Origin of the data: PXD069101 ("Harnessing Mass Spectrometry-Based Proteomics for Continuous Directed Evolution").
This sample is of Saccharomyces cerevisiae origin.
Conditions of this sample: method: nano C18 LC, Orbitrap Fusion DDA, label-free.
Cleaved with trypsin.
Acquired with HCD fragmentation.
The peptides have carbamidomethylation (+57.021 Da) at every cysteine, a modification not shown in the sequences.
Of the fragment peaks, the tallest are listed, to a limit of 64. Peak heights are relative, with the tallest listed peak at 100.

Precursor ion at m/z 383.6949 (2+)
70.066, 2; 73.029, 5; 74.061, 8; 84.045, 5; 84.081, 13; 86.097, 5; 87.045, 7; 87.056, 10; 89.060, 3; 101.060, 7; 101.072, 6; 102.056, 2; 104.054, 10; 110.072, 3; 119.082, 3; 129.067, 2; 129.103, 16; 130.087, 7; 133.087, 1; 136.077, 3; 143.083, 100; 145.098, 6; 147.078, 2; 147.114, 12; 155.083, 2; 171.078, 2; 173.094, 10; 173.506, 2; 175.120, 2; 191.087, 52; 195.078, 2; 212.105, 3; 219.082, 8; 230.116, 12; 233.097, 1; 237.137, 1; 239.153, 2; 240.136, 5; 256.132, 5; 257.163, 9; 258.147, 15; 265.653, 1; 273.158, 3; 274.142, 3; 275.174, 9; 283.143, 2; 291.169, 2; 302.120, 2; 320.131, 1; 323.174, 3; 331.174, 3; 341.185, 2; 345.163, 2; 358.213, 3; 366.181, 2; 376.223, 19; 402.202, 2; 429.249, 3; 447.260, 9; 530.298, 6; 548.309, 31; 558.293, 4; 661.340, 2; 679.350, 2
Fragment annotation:
147.114: y1
275.174: y2
376.223: y3
447.260: y4
548.309: y5
679.350: y6
219.082: b2
320.131: b3
129.103: y1-H2O
130.087: y1-NH3
257.163: y2-H2O
258.147: y2-NH3
358.213: y3-H2O
429.249: y4-H2O
530.298: y5-H2O
265.653: y5-H2O++
661.340: y6-H2O
331.174: y6-H2O++
302.120: b3-H2O
191.087: a2
256.132: int TAT-H2O
274.142: int TAT
402.202: int TATQ
74.061: immonium T
84.045: immonium Q-NH3
84.081: immonium K-NH3
101.072: immonium Q
104.054: immonium M
Best match: SMTATQK [very high]
Modifications: none
Chemical formula: C30H55N9O12S
Precursor error: +8.0 ppm
Backbone bonds with an ion: 6 of 6
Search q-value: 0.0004
Measured neutral mass: 765.375 Da